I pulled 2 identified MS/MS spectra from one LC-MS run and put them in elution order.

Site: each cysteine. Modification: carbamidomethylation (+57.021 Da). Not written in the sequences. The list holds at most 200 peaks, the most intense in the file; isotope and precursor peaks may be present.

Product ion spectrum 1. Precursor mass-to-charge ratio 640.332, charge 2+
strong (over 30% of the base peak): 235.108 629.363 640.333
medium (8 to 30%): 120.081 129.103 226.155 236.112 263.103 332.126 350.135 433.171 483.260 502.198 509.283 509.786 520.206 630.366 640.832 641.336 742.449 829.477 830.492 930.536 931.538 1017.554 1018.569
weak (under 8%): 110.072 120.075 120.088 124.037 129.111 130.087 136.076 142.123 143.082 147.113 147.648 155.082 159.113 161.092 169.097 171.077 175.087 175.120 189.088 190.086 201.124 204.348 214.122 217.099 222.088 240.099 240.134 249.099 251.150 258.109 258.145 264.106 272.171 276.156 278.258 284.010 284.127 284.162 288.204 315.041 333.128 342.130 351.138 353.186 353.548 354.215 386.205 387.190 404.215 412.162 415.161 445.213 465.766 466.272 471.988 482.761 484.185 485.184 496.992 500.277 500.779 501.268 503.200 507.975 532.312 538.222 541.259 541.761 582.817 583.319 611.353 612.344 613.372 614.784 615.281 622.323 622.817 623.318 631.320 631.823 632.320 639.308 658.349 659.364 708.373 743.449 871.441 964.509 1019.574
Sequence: DFSTSIPKQEK 99%
Elemental formula: C56H90N14O20 | Share of listed intensity explained: 81% | Cleavages seen: 10 of 10
Assignments: Imm-F (120.081), y1-H2O (129.103), y1-NH3 (130.087), y1 (147.113), internal ST-CO (161.092), internal ST-H2O (171.077), internal ST (189.088), internal SI (201.124), internal PK (226.155), a2 (235.108), a2 isotope (236.112), internal QE-H2O (240.099), internal QE (258.109), y2-H2O (258.145), b2 (263.103), b2 isotope (264.106), y2 (276.156), b3-H2O (332.126), b3-H2O isotope (333.128), b3 (350.135), b3 isotope (351.138), internal PKQ (354.215), y3-H2O (386.205), y3-NH3 (387.190), y3 (404.215), b4-H2O (433.171), y8++ (465.766), y8++ isotope (466.272), internal PKQE (483.260), y9-H2O++ (500.277), y9-H2O++ isotope (500.779), y9++ (509.283), y9++ isotope (509.786), b5-H2O (520.206), y4 (532.312), b5 (538.222), y10++ (582.817), y10++ isotope (583.319), y5-H2O (611.353), y5-NH3 (612.344), y5 (629.363), y5 isotope (630.366), parent-H2O++ (631.320), parent-NH3++ (631.823), parent-NH3++ isotope (632.320), parent++ (640.333), parent++ isotope (640.832), parent++ 2nd isotope (641.336), y6 (742.449), y6 isotope (743.449), y7 (829.477), y8 (930.536), y8 isotope (931.538), y9 (1017.554)

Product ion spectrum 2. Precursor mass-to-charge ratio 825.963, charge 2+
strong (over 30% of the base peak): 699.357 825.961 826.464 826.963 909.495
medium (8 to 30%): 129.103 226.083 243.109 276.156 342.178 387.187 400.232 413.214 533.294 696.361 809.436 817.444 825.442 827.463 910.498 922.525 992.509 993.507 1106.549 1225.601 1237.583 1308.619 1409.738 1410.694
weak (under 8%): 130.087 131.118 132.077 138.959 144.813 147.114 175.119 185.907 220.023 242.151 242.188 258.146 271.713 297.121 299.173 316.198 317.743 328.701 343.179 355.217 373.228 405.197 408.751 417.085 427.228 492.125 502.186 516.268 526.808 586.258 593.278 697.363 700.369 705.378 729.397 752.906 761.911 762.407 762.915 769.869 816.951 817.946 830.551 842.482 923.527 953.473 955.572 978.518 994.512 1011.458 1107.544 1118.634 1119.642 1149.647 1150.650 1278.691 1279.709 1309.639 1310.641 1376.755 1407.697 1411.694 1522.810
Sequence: KLMENILLYKEEK 99%
Elemental formula: C75H127N17O22S | Share of listed intensity explained: 55% | Cleavages seen: 11 of 12
Assignments: y1-H2O (129.103), y1-NH3 (130.087), y1 (147.114), b2 (242.188), y2-H2O (258.146), y2 (276.156), b3-H2O (355.217), b3 (373.228), y3-H2O (387.187), y3 (405.197), y4-NH3 (516.268), y4 (533.294), y5 (696.361), y5 isotope (697.363), y11++ (705.378), b6 (729.397), b12++ (752.906), y12++ (761.911), y12++ isotope (762.407), y12++ 2nd isotope (762.915), y6 (809.436), parent-H2O++ (816.951), parent-NH3++ (817.444), parent-NH3++ isotope (817.946), parent++ (825.961), parent++ isotope (826.464), parent++ 2nd isotope (826.963), parent++ 3rd isotope (827.463), b7 (842.482), y7 (922.525), y7 isotope (923.527), b8 (955.572), b9 (1118.634), b9 isotope (1119.642), y9 (1149.647), y9 isotope (1150.650), y10 (1278.691), y11 (1409.738), y12 (1522.810)

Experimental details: The sample was sourced from Homo sapiens. The digest was prepared with trypsin. MS/MS fragmentation: HCD.